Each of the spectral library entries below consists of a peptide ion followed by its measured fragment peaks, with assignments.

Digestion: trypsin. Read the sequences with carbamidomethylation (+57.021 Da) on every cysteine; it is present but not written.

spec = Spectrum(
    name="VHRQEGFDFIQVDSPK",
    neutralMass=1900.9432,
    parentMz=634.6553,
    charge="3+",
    mz=[141.10, 147.11, 166.06, 171.11, 183.11, 185.09, 185.16, 200.14, 201.12, 209.14, 211.11, 213.16, 217.13, 220.11, 226.16, 233.17, 235.11, 237.13, 242.15, 244.17, 245.13, 251.23, 263.10, 325.15, 326.14, 330.18, 331.20, 341.22, 343.16, 412.18, 413.16, 414.21, 428.22, 430.19, 446.22, 471.22, 485.23, 521.30, 545.29, 559.27, 608.28, 638.32, 650.34, 655.34, 656.33, 673.35, 673.47, 707.36, 721.37, 733.33, 734.32, 786.43, 826.42, 834.44, 854.42, 870.40, 933.50, 969.45, 1048.53, 1088.53, 1116.51, 1201.58, 1229.60, 1230.62],
    intensity=[3, 28, 21, 4, 11, 4, 19, 4, 4, 4, 4, 4, 5, 13, 17, 12, 16, 29, 12, 70, 3, 3, 5, 4, 3, 4, 59, 22, 3, 4, 3, 4, 6, 4, 37, 4, 7, 3, 54, 5, 7, 6, 12, 17, 56, 100, 5, 16, 5, 17, 4, 58, 13, 11, 17, 6, 27, 73, 17, 4, 31, 5, 5, 6],
    ion=["", "y_1", "", "", "", "internal-SP", "", "", "", "a_2", "", "", "", "", "y_2-H2O", "", "internal-FD-CO", "b_2", "internal-IQ", "y_2", "", "", "internal-FD", "", "", "", "y_3", "internal-IQV", "internal-QVD", "", "", "internal-RQE", "y_4-H2O", "internal-QVDS", "y_4", "", "b_8++", "", "y_5", "", "", "", "b_5", "y_6-H2O", "y_6-NH3", "y_6", "", "b_6", "", "", "", "y_7", "", "", "b_7", "", "y_8", "b_8", "y_9", "a_9", "b_9", "", "b_10", ""]
)
Reliability: 99%

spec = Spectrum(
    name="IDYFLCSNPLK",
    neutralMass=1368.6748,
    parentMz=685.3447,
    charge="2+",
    mz=[119.05, 120.08, 129.10, 130.09, 133.04, 136.08, 147.11, 183.11, 183.15, 201.12, 211.14, 219.94, 229.12, 233.16, 242.19, 251.10, 260.20, 261.16, 274.12, 279.10, 283.14, 299.13, 300.65, 311.14, 331.17, 339.24, 346.18, 357.25, 362.11, 392.18, 408.16, 421.19, 426.17, 454.27, 459.16, 471.29, 493.25, 511.25, 539.25, 558.33, 565.92, 701.33, 718.35, 831.44, 872.25, 978.51, 1003.81, 1141.56, 1256.60, 1257.58],
    intensity=[2, 15, 6, 5, 1, 100, 8, 7, 5, 18, 2, 1, 27, 2, 1, 5, 3, 1, 2, 8, 20, 2, 2, 8, 2, 1, 2, 28, 4, 13, 1, 1, 8, 2, 1, 4, 2, 2, 2, 10, 1, 2, 26, 31, 1, 22, 1, 12, 9, 4],
    ion=["", "imm(F)", "y_1-H2O", "y_1-NH3", "imm(C(cam))", "imm(Y)", "y_1", "", "internal-PL-CO", "a_2", "internal-PL", "", "b_2", "internal-FL-CO", "", "internal-DY-CO", "y_2", "internal-FL", "internal-LC", "internal-DY", "internal-YF-CO", "internal-SNP", "", "internal-YF", "", "y_3-H2O", "", "y_3", "internal-CSN", "b_3", "", "internal-FLC", "internal-DYF", "y_4-NH3", "internal-CSNP", "y_4", "", "a_4", "b_4", "y_5", "", "y_6-NH3", "y_6", "y_7", "", "y_8", "", "y_9", "y_10", ""]
)
Reliability: 99%

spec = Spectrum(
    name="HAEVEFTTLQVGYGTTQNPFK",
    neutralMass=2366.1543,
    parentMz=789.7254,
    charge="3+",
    mz=[167.09, 183.11, 185.09, 186.12, 187.14, 193.10, 200.14, 209.10, 211.11, 215.14, 219.12, 229.09, 242.15, 247.11, 251.12, 280.47, 288.80, 294.18, 320.14, 354.33, 362.14, 390.21, 391.23, 437.21, 443.23, 505.28, 566.26, 567.78, 586.31, 599.43, 616.30, 664.30, 701.69, 705.30, 713.32, 746.33, 796.36, 797.37, 814.37, 821.44, 835.43, 836.42, 845.41, 879.41, 892.45, 897.41, 915.42, 974.45, 999.51, 1010.50, 1028.50, 1031.48, 1055.51, 1112.54, 1156.56, 1193.60, 1211.61, 1212.59, 1237.40],
    intensity=[8, 8, 9, 8, 16, 10, 11, 17, 8, 10, 39, 6, 33, 9, 6, 7, 7, 10, 7, 7, 10, 15, 49, 12, 8, 14, 49, 7, 31, 8, 9, 10, 10, 8, 30, 12, 30, 10, 15, 13, 31, 11, 14, 16, 70, 58, 58, 12, 11, 14, 15, 42, 29, 100, 34, 13, 31, 25, 9],
    ion=["", "", "", "", "internal-TL-CO", "", "", "b_2", "", "internal-TL", "", "", "internal-LQ", "", "", "", "", "y_2", "b_3-H2O", "", "", "", "y_3", "b_4", "", "y_4", "b_5", "", "", "", "y_5-NH3", "", "", "", "b_6", "", "b_7-H2O", "", "b_7", "", "y_7", "", "", "", "y_8", "b_8-H2O", "b_8", "", "", "b_9-H2O", "b_9", "", "y_9", "y_10", "b_10", "y_11-H2O", "y_11", "", ""]
)
Reliability: 99%

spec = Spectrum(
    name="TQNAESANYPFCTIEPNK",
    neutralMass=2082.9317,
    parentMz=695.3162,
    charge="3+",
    mz=[147.11, 159.08, 186.09, 193.10, 195.08, 205.06, 212.10, 215.14, 217.13, 226.12, 230.11, 243.11, 244.13, 245.13, 250.12, 261.16, 273.12, 274.08, 314.15, 315.13, 323.17, 340.20, 341.18, 344.16, 358.21, 397.18, 398.17, 402.16, 405.16, 415.20, 427.19, 455.19, 469.24, 487.25, 488.19, 504.21, 506.21, 526.22, 544.23, 553.27, 560.34, 600.34, 613.26, 631.27, 667.27, 684.29, 701.38, 702.39, 748.34, 750.32, 774.48, 781.32, 798.34, 799.32, 816.35, 861.42, 918.42, 945.38, 962.39, 979.41, 1008.48, 1087.55, 1105.53, 1734.84],
    intensity=[10, 4, 21, 4, 13, 5, 26, 6, 36, 6, 36, 4, 4, 24, 11, 20, 4, 4, 4, 5, 4, 6, 6, 11, 100, 6, 4, 4, 16, 18, 4, 5, 32, 23, 5, 4, 10, 4, 12, 4, 4, 10, 5, 5, 5, 6, 25, 4, 21, 5, 4, 5, 5, 19, 12, 47, 4, 4, 5, 15, 22, 4, 78, 4],
    ion=["y_1", "internal-SA", "internal-NA", "", "", "", "b_2-H2O", "internal-TI", "internal-PF-CO", "", "b_2", "internal-QN", "y_4++", "internal-PF", "", "y_2", "internal-SAN", "", "internal-QNA", "internal-NAE", "", "y_3-H2O", "y_3-NH3", "b_3", "y_3", "b_4-H2O", "b_4-NH3", "internal-NAES", "internal-PFC", "b_4", "", "", "y_4-H2O", "y_4", "", "internal-CTIE", "internal-PFCT", "b_5-H2O", "b_5", "y_9++", "", "y_5", "b_6-H2O", "b_6", "", "b_7-H2O", "y_6", "", "", "", "", "", "b_8-H2O", "b_8-NH3", "b_8", "y_7", "", "", "b_9-NH3", "b_9", "y_8", "", "y_9", ""]
)
Reliability: 99%

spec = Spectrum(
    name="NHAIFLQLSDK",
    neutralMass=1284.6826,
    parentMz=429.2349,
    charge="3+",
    mz=[89.06, 92.43, 98.98, 101.07, 101.11, 103.04, 103.05, 110.07, 120.08, 129.07, 129.09, 129.10, 130.09, 131.12, 133.09, 135.10, 136.08, 147.11, 149.02, 169.10, 173.13, 175.12, 177.11, 196.14, 197.13, 208.95, 214.15, 221.14, 225.12, 226.12, 233.16, 235.08, 239.15, 242.15, 244.13, 252.11, 262.14, 288.11, 305.14, 306.12, 312.16, 313.15, 323.15, 327.20, 331.16, 349.17, 359.03, 408.23, 419.20, 425.19, 426.20, 436.23, 444.25, 462.26, 470.21, 555.30, 566.27, 572.31, 573.29, 583.30, 590.32, 591.31, 668.36, 696.38],
    intensity=[22, 4, 13, 32, 2, 2, 3, 9, 100, 3, 2, 39, 24, 3, 34, 2, 3, 46, 2, 2, 3, 3, 12, 5, 9, 5, 3, 2, 6, 7, 2, 11, 2, 6, 2, 47, 29, 2, 2, 9, 2, 2, 69, 80, 6, 43, 9, 8, 8, 2, 7, 61, 3, 38, 2, 11, 2, 10, 30, 51, 12, 3, 6, 10],
    ion=["", "", "", "imm(Q)", "imm(K)", "", "", "imm(H)", "imm(F)", "", "", "y_1-H2O", "y_1-NH3", "", "", "", "", "y_1", "", "", "", "", "", "", "", "", "internal-LQ-CO", "", "", "", "", "b_2-NH3", "", "internal-LQ", "y_2-H2O", "b_2", "y_2", "", "b_3-H2O", "b_3-NH3", "", "", "b_3", "", "y_3-H2O", "y_3", "", "a_4", "b_4-NH3", "", "", "b_4", "y_4-H2O", "y_4", "", "a_5", "b_5-NH3", "y_5-H2O", "y_5-NH3", "b_5", "y_5", "", "", "b_6"]
)
Reliability: 99%

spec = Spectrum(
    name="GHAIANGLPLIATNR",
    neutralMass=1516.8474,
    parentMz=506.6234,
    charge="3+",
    mz=[110.07, 115.09, 120.08, 129.07, 129.10, 130.05, 130.09, 130.09, 131.12, 133.04, 133.06, 136.08, 143.12, 147.11, 157.13, 158.09, 159.09, 167.09, 175.09, 175.12, 180.86, 183.15, 185.16, 186.09, 195.09, 199.18, 200.14, 204.13, 211.14, 221.13, 242.15, 258.11, 266.12, 267.12, 272.14, 319.16, 343.77, 371.20, 372.19, 373.19, 379.21, 390.21, 405.22, 420.00, 450.25, 461.25, 473.29, 486.25, 500.25, 574.33, 593.31, 604.29, 606.81, 621.31, 633.31, 681.35, 687.42, 734.39, 784.47, 793.34, 908.38, 909.37, 933.01, 1021.47],
    intensity=[58, 4, 65, 5, 64, 7, 41, 5, 7, 8, 7, 31, 5, 37, 18, 6, 5, 5, 8, 38, 5, 88, 8, 5, 20, 5, 18, 20, 63, 7, 9, 7, 29, 24, 10, 7, 5, 5, 5, 6, 7, 6, 7, 5, 8, 55, 5, 20, 25, 89, 6, 9, 5, 79, 28, 9, 50, 21, 100, 29, 45, 18, 6, 8],
    ion=["imm(H)", "", "", "", "", "", "", "", "", "", "", "", "", "", "", "y_1-NH3", "", "a_2", "", "y_1", "", "internal-LP-CO", "", "internal-AN", "b_2", "", "", "", "internal-LP", "", "", "", "b_3", "", "y_2-NH3", "", "", "", "", "y_3-NH3", "b_4", "y_3", "", "", "b_5", "y_4", "", "", "", "y_5", "", "b_7-NH3", "", "b_7", "", "", "y_6", "b_8", "y_7", "", "", "", "", ""]
)
Reliability: 99%